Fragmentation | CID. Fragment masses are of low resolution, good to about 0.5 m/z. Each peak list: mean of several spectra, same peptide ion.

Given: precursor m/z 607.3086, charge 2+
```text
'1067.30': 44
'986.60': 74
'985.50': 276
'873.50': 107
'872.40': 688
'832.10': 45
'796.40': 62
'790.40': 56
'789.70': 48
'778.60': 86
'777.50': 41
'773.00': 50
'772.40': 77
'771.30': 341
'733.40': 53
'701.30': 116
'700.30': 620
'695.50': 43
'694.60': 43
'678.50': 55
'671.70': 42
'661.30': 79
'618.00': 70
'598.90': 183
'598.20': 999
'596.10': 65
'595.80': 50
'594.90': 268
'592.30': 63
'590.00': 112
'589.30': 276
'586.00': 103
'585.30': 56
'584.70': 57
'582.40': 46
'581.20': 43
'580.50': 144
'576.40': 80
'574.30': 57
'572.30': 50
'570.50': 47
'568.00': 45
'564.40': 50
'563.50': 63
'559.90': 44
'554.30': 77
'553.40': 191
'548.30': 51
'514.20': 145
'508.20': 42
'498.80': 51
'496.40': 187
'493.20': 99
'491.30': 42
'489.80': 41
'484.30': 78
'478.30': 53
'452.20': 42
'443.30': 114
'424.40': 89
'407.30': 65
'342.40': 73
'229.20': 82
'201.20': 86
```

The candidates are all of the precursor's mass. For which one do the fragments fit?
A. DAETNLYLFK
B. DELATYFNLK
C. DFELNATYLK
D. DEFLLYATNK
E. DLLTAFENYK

Candidate E.

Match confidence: 99%
Fragment ions: [(598.20, "parent-H2O 2+"), (872.40, "y7"), (700.30, "y5"), (771.30, "y6"), (985.50, "y8"), (553.40, "y4"), (496.40, "b5-H2O"), (514.20, "b5"), (701.30, "y5 M+1"), (443.30, "b4"), (873.50, "y7 M+1"), (493.20, "y8 2+"), (424.40, "y3"), (201.20, "a2"), (229.20, "b2"), (661.30, "b6"), (554.30, "y4 M+1"), (986.60, "y8 M+1"), (790.40, "b7")]